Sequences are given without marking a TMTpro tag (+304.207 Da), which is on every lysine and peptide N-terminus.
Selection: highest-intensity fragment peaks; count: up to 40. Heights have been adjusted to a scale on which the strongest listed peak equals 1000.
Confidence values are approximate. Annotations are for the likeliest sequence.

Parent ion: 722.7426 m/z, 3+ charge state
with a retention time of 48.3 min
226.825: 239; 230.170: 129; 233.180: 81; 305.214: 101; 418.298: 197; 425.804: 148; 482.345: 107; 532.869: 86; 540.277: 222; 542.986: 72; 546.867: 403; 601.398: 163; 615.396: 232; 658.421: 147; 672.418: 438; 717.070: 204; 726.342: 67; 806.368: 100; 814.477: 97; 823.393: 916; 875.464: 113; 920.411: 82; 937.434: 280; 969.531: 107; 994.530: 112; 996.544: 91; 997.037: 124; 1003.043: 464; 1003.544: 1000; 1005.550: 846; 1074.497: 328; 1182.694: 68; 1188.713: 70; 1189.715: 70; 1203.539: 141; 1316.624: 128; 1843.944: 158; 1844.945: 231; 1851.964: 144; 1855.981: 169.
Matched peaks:
- 305.214: whole tag
- 418.298: b1
- 425.804: b2++
- 482.345: b3++
- 540.277: y4
- 546.867: b4++
- 615.396: b5++
- 672.418: b6++
- 717.070: p-NH3+++
- 726.342: y6
- 806.368: y7-NH3
- 823.393: y7
- 920.411: y8-NH3
- 937.434: y8
- 1074.497: y9
- 1203.539: y10
- 1316.624: y11
Plausible peptides:
1. LKLEHNPGEYTTR: 99%
Mods: only the fixed ones
Chemical formula: C84[13C]14H158N22[15N]4O28
Monoisotopic mass: 2165.2090 Da
Bonds covered: 8 of 12
Taxon: Bdellovibrio bacteriovorus
Order not fixed by the main ion series: G8-E9, Y10-R13

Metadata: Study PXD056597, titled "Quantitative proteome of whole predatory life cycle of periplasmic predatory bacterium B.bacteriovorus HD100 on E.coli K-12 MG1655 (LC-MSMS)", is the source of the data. Species of origin: Bdellovibrio bacteriovorus HD100. Conditions of this sample: strain: HD100 and K-12 MG1655; material: cell pellet; genotype: wild type; medium: Ca/HEPES buffer. Protease for the digest: trypsin. What were the spectra measured on? Orbitrap Fusion Lumos.